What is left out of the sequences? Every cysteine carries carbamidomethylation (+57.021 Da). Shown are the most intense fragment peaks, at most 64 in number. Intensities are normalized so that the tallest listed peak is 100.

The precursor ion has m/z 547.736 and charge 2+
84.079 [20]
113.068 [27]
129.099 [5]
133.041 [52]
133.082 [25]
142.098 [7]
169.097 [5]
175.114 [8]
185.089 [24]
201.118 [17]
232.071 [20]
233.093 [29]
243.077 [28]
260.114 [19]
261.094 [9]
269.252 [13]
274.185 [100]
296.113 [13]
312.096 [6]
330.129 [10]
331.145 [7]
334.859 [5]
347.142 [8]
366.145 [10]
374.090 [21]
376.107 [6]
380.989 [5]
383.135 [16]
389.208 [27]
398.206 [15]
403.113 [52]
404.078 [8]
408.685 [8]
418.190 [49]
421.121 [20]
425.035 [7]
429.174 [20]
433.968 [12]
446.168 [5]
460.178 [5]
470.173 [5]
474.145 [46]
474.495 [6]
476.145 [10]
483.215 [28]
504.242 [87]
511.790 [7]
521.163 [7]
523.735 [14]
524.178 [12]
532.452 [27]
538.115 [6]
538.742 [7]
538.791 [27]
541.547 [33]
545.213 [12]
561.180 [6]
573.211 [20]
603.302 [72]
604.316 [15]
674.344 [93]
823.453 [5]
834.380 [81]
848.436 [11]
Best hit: EMCAVDDVR (prob. 99%)
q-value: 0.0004
From protein: Aspartyl aminopeptidase (L484_002684, W9S8L4)
Residues: 476-484
Ions assigned:
| m/z | ion |
|---|---|
| 274.185 | y2 |
| 674.344 | y6 |
| 504.242 | y4 |
| 834.380 | y7 |
| 603.302 | y5 |
| 403.113 | b3-H2O |
| 474.145 | b4-H2O |
| 233.093 | a2 |
| 483.215 | y8++ |
| 243.077 | b2-H2O |
| 389.208 | y3 |
| 573.211 | b5-H2O |
| 421.121 | b3 |
| 330.129 | internal-VDD |
| 261.094 | b2 |
| 408.685 | y7-H2O++ |
| 331.145 | internal-CAV |
| 446.168 | internal-CAVD |

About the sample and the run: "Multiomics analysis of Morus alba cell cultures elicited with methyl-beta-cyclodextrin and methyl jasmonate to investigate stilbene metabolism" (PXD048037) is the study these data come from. The biological source of the sample is Morus alba. The sample: material: suspension culture cells; extract: total protein, phenol extraction, tryptic digest; treatment: control (unelicited); time: 24 h. The enzyme used for digestion was trypsin. Spectra were acquired by CID fragmentation; the instrument was 6550 iFunnel Q-TOF LC/MS.